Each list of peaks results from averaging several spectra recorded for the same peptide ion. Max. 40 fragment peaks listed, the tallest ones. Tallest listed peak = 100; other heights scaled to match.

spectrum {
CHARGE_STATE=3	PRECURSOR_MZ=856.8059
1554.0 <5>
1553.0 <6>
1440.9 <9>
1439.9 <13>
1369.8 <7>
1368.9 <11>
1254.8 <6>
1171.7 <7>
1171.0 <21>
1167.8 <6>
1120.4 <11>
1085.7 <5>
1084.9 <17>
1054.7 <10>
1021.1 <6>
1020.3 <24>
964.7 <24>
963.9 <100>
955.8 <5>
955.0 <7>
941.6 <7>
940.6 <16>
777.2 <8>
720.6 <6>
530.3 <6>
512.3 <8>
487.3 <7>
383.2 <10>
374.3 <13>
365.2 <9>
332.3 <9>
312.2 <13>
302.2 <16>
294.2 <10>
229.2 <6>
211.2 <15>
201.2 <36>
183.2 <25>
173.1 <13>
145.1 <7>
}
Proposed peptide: EVTAELPIYLANSLNPLRLEGQK (prob. 99%)
Share of listed intensity explained: 74%
Bond coverage: 12 of 22
Peak identities: 201.2 is a2; 211.2 is b2-18; 229.2 is b2; 302.2 is a3; 312.2 is b3-18; 332.3 is y3; 383.2 is b4-18; 512.3 is b5-18; 530.3 is b5; 720.6 is y13(2+); 777.2 is y14(2+); 940.6 is y8; 941.6 is y8 isotope; 963.9 is y17(2+); 1020.3 is y18(2+); 1054.7 is y9 or b19(2+); 1084.9 is y19(2+); 1120.4 is y20(2+); 1167.8 is y10; 1171.0 is y21(2+); 1254.8 is y11; 1368.9 is y12; 1369.8 is y12 isotope; 1439.9 is y13; 1440.9 is y13 isotope; 1553.0 is y14; 1554.0 is y14 isotope

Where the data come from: The analysed material came from Zea mays. The spectra were recorded with HCD fragmentation. The fragment scans are low resolution (about ±0.5 m/z).